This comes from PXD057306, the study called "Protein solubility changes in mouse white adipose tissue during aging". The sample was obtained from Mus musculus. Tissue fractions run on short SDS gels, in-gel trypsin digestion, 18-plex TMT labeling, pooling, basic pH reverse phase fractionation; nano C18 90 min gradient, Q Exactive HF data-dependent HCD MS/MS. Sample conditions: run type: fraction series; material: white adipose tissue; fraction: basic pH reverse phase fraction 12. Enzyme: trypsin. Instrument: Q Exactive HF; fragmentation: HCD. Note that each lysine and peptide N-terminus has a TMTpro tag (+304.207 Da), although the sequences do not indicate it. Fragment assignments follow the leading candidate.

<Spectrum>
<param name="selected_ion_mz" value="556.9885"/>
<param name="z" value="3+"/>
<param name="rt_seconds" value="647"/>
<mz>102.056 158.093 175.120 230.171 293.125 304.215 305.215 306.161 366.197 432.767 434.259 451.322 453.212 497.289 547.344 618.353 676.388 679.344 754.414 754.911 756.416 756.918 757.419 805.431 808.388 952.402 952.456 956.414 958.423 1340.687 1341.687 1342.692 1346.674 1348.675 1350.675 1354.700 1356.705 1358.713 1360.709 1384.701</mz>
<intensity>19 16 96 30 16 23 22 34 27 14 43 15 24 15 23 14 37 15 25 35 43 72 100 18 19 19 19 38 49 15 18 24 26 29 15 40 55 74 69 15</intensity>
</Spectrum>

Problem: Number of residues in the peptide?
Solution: Residues: 8.

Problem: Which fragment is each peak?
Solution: [(175.120, "y1 +R"), (304.215, "y2++ +K"), (432.767, "y4++ +QE"), (497.289, "y5++ +E"), (618.353, "y7++ +LE"), (434.259, "b1 +E"), (547.344, "b2 +L"), (676.388, "b3 +E"), (805.431, "b4 +E"), (158.093, "y1-NH3"), (102.056, "immonium E"), (305.215, "cleaved tag")]

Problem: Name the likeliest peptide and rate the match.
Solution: ELEEQEKR
Assignment confidence: 99%
Lower-ranked matches: none

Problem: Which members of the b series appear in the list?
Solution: b1, b2, b3 and b4.